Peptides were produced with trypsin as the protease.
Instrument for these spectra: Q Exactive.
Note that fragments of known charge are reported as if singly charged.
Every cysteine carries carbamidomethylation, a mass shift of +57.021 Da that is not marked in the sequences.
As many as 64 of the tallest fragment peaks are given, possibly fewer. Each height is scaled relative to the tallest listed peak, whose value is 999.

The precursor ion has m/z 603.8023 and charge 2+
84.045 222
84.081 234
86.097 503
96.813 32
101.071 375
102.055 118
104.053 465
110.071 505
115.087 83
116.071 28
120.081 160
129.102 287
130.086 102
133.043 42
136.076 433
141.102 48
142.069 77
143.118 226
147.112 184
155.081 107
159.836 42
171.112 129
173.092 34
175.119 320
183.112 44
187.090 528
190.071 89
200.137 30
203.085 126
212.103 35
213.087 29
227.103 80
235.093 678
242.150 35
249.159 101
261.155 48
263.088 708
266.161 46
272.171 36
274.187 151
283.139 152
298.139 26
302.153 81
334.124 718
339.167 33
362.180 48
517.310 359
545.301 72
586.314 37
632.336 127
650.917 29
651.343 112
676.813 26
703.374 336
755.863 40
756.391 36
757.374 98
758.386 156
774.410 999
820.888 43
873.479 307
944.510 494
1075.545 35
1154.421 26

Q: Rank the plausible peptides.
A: MMAVAADTLQR (almost certain)

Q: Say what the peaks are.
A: 774.410: y7, 334.124: b3, 263.088: b2, 235.093: a2, 86.097: immonium L/I, 944.510: y9, 104.053: immonium M, 101.071: immonium Q, 517.310: y4, 703.374: y6, 175.119: y1, 873.479: y8, 143.118: int. AV-CO, 84.045: immonium Q-NH3, 171.112: int. AV, 632.336: y5, 203.085: int. MA, 302.153: int. MAV, 242.150: int. LQ